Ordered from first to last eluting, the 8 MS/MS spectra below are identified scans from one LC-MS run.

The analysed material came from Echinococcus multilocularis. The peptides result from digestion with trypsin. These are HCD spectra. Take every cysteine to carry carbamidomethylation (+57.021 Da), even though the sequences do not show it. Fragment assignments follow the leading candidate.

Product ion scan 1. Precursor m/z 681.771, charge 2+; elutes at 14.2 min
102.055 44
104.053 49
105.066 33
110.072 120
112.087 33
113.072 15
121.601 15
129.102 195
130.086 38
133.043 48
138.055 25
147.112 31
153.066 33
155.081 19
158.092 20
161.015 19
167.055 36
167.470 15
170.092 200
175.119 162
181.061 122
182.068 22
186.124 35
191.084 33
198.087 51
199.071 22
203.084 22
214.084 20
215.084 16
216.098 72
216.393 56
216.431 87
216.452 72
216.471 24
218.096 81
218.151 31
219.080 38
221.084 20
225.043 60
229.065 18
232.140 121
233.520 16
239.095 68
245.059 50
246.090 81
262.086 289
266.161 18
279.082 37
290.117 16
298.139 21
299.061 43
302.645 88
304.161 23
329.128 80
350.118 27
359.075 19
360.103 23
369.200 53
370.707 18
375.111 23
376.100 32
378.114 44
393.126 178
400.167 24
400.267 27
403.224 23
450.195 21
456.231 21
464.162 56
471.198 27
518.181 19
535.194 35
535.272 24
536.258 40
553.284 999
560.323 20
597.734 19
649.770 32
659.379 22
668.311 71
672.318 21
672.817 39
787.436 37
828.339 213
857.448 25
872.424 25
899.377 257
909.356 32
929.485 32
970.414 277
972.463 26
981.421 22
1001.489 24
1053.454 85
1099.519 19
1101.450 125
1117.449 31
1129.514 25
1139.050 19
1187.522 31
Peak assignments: 175.12: y1 +R, 232.14: y2 +G, 369.20: y3 +H, 456.23: y4 +S, 553.28: y5 +P, 668.31: y6 +D, 828.34: y7 +C, 899.38: y8 +A, 450.20: y8++, 970.41: y9 +A, 1101.45: y10 +M, 262.09: b2 +NM(ox), 393.13: b3 +M, 464.16: b4 +A, 158.09: y1-NH3, 535.27: y5-H2O, 536.26: y5-NH3, 198.09: b2-CH4SO, 245.06: b2-NH3, 329.13: b3-CH4SO, 375.11: b3-H2O, 376.10: b3-NH3, 400.17: b4-CH4SO, 471.20: b5-CH4SO, 649.77: prec-CH4SO++, 203.08: MA internal, 279.08: M(ox)M internal, 350.12: M(ox)MA internal, 104.05: immonium M, 110.07: immonium H, 112.09: immonium R-NH3, 133.04: immonium C(cam)
Best match: NM(ox)MAACDPSHGR [90%] or NMM(ox)AACDPSHGR [5%]
The doubt is over which residue is modified.
PTMs: oxidation on M2
Molecular formula: C51H83N19O19S3
Bonds covered: 10 of 11
Protein match: Tubulin beta-3 chain (TUB-3, Q9NFZ5)
Neutral mass: 1361.527 Da

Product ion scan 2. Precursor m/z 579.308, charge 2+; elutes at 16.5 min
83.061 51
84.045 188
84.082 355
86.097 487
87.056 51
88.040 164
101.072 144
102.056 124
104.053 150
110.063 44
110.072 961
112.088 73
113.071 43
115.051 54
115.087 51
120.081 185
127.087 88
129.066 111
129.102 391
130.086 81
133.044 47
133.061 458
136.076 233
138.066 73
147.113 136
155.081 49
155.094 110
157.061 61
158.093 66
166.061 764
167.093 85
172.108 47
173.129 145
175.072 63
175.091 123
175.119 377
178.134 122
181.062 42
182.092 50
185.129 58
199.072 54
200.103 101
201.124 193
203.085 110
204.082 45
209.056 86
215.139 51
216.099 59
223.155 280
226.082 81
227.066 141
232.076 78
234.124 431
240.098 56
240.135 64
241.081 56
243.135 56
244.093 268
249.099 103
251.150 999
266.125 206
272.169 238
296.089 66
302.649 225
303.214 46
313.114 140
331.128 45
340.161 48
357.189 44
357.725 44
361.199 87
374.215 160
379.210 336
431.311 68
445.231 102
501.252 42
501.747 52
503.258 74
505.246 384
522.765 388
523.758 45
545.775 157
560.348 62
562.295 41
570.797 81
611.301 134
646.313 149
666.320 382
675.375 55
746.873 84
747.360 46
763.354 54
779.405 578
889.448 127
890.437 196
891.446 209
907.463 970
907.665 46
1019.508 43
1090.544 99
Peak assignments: 175.12: y1 +R, 374.22: y3 +QA, 503.26: y4 +E, 666.32: y5 +Y, 779.41: y6 +I, 907.46: y7 +Q, 522.77: y8++ +H, 251.15: b2 +IH, 379.21: b3 +Q, 158.09: y1-NH3, 357.19: y3-NH3, 889.45: y7-H2O, 890.44: y7-NH3, 445.23: y7-H2O++, 361.20: b3-H2O, 223.16: a2, 570.80: prec-NH3++, 172.11: QA-CO internal, 200.10: QA internal, 266.13: HQ internal, 84.05: immonium E-H2O, 86.10: immonium L/I, 101.07: immonium Q, 102.06: immonium E, 110.07: immonium H, 112.09: immonium R-NH3, 136.08: immonium Y, 891.45: y7-NH3 isotope
Best match: IHQIYEQAR [99%]
PTMs: none
Molecular formula: C51H80N16O15
Bonds covered: 7 of 8
Protein match: FERM central domain (EmuJ_000056100, A0A087VX22)
Neutral mass: 1156.601 Da
Likely also present: DQSLAMAQSEDEKRK (3+), giving 147.11: y1, 244.09: b2, 303.21: y2, 431.31: y3, 560.35: y4, 675.38: y5, 1019.51: y8, 1090.54: y9

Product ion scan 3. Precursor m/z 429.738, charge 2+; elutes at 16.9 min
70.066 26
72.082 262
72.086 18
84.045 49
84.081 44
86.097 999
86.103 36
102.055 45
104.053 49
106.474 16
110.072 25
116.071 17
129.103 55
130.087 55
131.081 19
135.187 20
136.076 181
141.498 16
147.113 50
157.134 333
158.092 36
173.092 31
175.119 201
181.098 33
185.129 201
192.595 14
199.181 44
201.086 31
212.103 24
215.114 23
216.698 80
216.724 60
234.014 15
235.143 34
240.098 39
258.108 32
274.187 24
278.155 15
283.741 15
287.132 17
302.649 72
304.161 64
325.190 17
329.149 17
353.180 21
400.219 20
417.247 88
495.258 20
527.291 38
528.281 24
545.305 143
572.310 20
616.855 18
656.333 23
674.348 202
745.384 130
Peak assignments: 175.12: y1 +R, 304.16: y2 +E, 417.25: y3 +I, 545.31: y4 +Q, 674.35: y5 +E, 745.38: y6 +A, 185.13: b2 +LA, 158.09: y1-NH3, 287.13: y2-NH3, 400.22: y3-NH3, 527.29: y4-H2O, 528.28: y4-NH3, 656.33: y5-H2O, 157.13: a2, 173.09: AE-CO internal, 201.09: AE internal, 240.10: EQ-H2O internal, 258.11: EQ internal, 84.05: immonium E-H2O, 86.10: immonium L/I, 102.06: immonium E
Best match: LAEQIER [99%]
PTMs: none
Molecular formula: C36H63N11O13
Bonds covered: 6 of 6
Protein match: 14-3-3 protein epsilon (EmuJ_000231300, A0A087W1V5)
Neutral mass: 857.461 Da

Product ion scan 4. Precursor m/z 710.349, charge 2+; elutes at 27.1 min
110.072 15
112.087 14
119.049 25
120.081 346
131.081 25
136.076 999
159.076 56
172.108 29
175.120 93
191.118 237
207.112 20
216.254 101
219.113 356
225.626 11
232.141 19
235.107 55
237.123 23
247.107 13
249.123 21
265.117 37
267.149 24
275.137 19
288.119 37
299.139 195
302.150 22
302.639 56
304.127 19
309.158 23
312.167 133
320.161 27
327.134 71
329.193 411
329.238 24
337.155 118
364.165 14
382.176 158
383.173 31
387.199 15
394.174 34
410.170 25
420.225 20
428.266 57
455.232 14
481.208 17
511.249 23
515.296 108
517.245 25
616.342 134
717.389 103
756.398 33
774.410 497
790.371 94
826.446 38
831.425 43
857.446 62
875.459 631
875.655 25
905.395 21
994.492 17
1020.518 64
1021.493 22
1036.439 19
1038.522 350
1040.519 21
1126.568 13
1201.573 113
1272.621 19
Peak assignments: 175.12: y1 +R, 232.14: y2 +G, 329.19: y3 +P, 428.27: y4 +V, 515.30: y5 +S, 616.34: y6 +T, 717.39: y7 +T, 774.41: y8 +G, 875.46: y9 +T, 1038.52: y10 +Y, 1272.62: y12 +AY, 219.11: b2 +FA, 382.18: b3 +Y, 312.17: y3-NH3, 756.40: y8-H2O, 857.45: y9-H2O, 1020.52: y10-H2O, 1021.49: y10-NH3, 511.25: y10-NH3++, 364.17: b3-H2O, 191.12: a2, 131.08: TG-CO internal, 159.08: TG internal, 207.11: AY-CO internal, 235.11: AY internal, 237.12: YT-CO internal, 247.11: YT-H2O internal, 265.12: YT internal, 299.14: YY-CO internal, 327.13: YY internal, 112.09: immonium R-NH3, 120.08: immonium F, 136.08: immonium Y
Best match: FAYYTGTTSVPGR [99%]
PTMs: none
Molecular formula: C65H94N16O20
Bonds covered: 12 of 12
Protein match: Small ribosomal subunit protein uS2 (EmuJ_000720100, A0A068Y4E0)
Neutral mass: 1418.683 Da

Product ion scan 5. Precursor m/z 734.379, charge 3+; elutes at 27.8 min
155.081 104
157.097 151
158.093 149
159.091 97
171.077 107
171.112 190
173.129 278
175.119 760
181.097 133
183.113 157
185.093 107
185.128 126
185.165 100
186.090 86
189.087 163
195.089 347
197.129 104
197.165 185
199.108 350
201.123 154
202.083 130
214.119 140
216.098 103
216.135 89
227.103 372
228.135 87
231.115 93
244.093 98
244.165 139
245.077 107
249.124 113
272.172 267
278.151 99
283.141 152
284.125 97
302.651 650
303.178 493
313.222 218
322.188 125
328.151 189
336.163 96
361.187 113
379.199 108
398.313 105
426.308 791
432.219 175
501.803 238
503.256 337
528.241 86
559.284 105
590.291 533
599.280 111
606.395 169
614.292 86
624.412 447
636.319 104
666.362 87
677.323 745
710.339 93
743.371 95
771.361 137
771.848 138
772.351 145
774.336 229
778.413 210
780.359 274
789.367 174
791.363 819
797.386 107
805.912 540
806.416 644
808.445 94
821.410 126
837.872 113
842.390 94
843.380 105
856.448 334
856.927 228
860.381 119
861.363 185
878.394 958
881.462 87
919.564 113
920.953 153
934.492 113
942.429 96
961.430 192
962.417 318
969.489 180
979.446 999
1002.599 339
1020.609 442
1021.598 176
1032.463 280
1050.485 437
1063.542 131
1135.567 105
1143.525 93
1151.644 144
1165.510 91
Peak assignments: 175.12: y1 +R, 303.18: y3 +GA, 432.22: y4 +E, 503.26: y5 +A, 590.29: y6 +S, 677.32: y7 +S, 791.36: y8 +N, 878.39: y9 +S, 979.45: y10 +T, 1050.49: y11 +A, 789.37: y16++, 313.22: b3 +KAL, 426.31: b4 +L, 624.41: b6 +PT, 919.56: b9 +PPT, 1020.61: b10 +T, 1151.64: b11 +M, 806.42: b16++, 158.09: y1-NH3, 774.34: y8-NH3, 860.38: y9-H2O, 861.36: y9-NH3, 961.43: y10-H2O, 962.42: y10-NH3, 1032.46: y11-H2O, 780.36: y16-H2O++, 183.11: b2-NH3, 606.40: b6-H2O, 1002.60: b10-H2O, 501.80: b10-H2O++, 969.49: b20-H2O++, 398.31: a4, 171.08: TS-H2O internal, 171.11: PT-CO internal, 181.10: PT-H2O internal, 185.13: AL internal, 189.09: TS internal, 199.11: PT internal, 202.08: SN internal
Best match: KALLPTPPTTMATSNSSAEGAR [99%]
PTMs: none
Molecular formula: C92H157N27O33S
Bonds covered: 15 of 21
Protein match: Cytoskeleton associated protein CAP Gly (EmuJ_000804800, A0A068Y7L4)
Neutral mass: 2200.115 Da

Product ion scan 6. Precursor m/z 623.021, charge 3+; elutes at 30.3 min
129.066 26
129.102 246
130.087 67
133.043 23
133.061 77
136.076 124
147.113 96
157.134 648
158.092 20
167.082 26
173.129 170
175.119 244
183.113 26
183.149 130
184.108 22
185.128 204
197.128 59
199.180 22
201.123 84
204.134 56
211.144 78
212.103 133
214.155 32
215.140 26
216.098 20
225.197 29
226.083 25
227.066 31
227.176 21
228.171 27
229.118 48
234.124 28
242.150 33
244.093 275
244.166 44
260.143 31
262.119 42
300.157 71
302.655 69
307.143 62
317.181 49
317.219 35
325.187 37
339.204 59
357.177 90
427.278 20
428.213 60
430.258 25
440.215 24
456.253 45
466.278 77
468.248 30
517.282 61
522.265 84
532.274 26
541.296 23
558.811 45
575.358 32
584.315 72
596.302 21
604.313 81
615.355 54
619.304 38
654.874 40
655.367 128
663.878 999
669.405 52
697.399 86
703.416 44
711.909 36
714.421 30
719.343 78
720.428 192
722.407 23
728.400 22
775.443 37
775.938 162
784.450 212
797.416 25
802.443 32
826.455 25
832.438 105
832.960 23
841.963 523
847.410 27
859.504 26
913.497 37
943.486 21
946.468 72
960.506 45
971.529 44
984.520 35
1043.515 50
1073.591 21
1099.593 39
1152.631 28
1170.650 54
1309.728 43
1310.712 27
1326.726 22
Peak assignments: 175.12: y1 +R, 859.50: y7, 430.26: y7++, 558.81: y9++ +QE, 615.36: y10++ +L, 663.88: y11++ +P, 720.43: y12++ +L, 784.45: y13++ +Q, 841.96: y14++ +D, 185.13: b2 +AI, 300.16: b3 +D, 428.21: b4 +Q, 541.30: b5 +L, 158.09: y1-NH3, 427.28: y3-NH3, 714.42: y6-NH3, 971.53: y8-NH3, 1099.59: y9-NH3, 1309.73: y11-NH3, 654.87: y11-H2O++, 655.37: y11-NH3++, 711.91: y12-NH3++, 775.44: y13-H2O++, 775.94: y13-NH3++, 832.96: y14-H2O++, 157.13: a2, 173.13: TV-CO internal, 183.11: TV-H2O internal, 183.15: LP-CO internal, 201.12: TV internal, 211.14: LP internal, 214.16: QL-CO internal, 216.10: QS internal, 229.12: ID internal, 242.15: QL internal, 244.09: DQ internal, 339.20: QLP internal, 357.18: IDQ internal, 468.25: PLQE internal, 596.30: PLQEQ internal
Best match: AIDQLPLQEQSTVLRR [99%]
PTMs: none
Molecular formula: C80H139N25O26
Bonds covered: 8 of 15
Protein match: mitogen-activated protein kinase kinase kinase (EmuJ_000469200, A0A068Y5M7)
Neutral mass: 1866.041 Da

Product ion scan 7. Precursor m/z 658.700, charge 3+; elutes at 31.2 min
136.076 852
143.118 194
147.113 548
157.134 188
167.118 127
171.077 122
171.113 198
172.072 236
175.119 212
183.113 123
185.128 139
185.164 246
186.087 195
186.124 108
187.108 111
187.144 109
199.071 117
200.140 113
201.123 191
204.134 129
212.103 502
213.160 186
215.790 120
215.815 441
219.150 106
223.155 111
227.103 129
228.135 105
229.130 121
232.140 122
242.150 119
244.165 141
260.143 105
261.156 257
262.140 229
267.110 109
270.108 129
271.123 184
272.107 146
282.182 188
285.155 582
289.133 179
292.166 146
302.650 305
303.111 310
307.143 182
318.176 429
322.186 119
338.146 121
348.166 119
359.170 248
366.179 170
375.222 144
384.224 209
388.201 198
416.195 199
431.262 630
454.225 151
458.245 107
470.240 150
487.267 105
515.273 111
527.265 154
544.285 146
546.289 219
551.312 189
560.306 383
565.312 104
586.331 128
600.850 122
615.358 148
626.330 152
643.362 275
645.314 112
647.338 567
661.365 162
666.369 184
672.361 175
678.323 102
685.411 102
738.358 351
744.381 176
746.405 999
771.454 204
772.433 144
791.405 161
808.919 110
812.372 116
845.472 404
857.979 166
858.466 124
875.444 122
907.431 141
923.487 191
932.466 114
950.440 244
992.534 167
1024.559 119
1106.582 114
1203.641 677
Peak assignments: 147.11: y1 +K, 204.13: y2 +G, 261.16: y3 +G, 318.18: y4 +G, 431.26: y5 +L, 546.29: y6 +D, 647.34: y7 +T, 746.41: y8 +V, 845.47: y9 +V, 992.53: y10 +F, 1106.58: y11 +N, 1203.64: y12 +P, 666.37: y13++ +K, 857.98: y17++, 923.49: y18++ +M, 260.14: b2 +KM, 544.29: b5 +GNL, 643.36: b6 +V, 322.19: b6++, 771.45: b7 +K, 565.31: b10++ +PNF, 186.12: y2-H2O, 187.11: y2-NH3, 527.27: b5-NH3, 626.33: b6-NH3, 172.07: GGG internal, 228.14: LGG internal, 285.16: GNL internal, 303.11: MGN internal, 359.17: PNF internal, 384.22: GNLV internal, 416.20: MGNL internal, 487.27: KPNF internal
Best match: KMGNLVKPNFVVTDLGGGK [99%]
PTMs: none
Molecular formula: C88H148N24O25S
Bonds covered: 16 of 18
Protein match: FABP1 (EmuJ_000550000, A0A068Y4R3)
Neutral mass: 1973.078 Da

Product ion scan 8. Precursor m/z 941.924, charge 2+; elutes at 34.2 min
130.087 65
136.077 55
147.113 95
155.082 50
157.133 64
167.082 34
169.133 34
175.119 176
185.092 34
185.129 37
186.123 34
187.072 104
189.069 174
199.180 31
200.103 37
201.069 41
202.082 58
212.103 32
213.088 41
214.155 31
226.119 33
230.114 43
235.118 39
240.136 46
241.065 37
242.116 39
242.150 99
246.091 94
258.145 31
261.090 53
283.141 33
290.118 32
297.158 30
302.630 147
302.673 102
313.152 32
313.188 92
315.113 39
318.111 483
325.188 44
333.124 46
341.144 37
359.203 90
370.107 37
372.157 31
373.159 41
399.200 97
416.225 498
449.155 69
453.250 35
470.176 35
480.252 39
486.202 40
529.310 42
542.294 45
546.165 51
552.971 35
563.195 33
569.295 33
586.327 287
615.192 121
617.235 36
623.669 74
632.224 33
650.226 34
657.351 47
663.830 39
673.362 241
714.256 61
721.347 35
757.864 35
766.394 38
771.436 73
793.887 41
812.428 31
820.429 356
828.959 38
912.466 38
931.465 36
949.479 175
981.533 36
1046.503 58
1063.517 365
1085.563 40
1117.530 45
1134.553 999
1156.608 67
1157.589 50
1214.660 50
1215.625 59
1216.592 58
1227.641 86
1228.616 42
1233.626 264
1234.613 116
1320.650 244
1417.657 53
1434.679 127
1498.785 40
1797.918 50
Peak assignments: 175.12: y1 +R, 359.20: y3 +PS, 416.23: y4 +G, 529.31: y5 +I, 586.33: y6 +G, 673.36: y7 +S, 820.43: y8 +F, 949.48: y9 +E, 1063.52: y10 +N, 1134.55: y11 +A, 1233.63: y12 +V, 1320.65: y13 +S, 189.07: b2 +MG, 318.11: b3 +E, 449.16: b4 +M, 563.20: b5 +N, 650.23: b6 +S, 399.20: y4-NH3, 931.47: y9-H2O, 1117.53: y11-NH3, 1216.59: y12-NH3, 1417.66: y14-NH3, 546.17: b5-NH3, 290.12: a3, 155.08: GP internal, 167.08: PS-H2O internal, 185.09: PS internal, 187.07: GE internal, 202.08: NS internal, 240.14: SVA-H2O internal, 246.09: MN internal, 258.15: SVA internal, 261.09: EM internal, 315.11: MNS-H2O internal, 325.19: GIGP internal, 333.12: MNS internal
Best match: MGEMNSVANEFSGIGPSR [99%]
PTMs: none
Molecular formula: C77H123N23O28S2
Bonds covered: 15 of 17
Protein match: Rho guanine nucleotide exchange factor 16 (EmuJ_000237400, A0A087W205)
Neutral mass: 1881.833 Da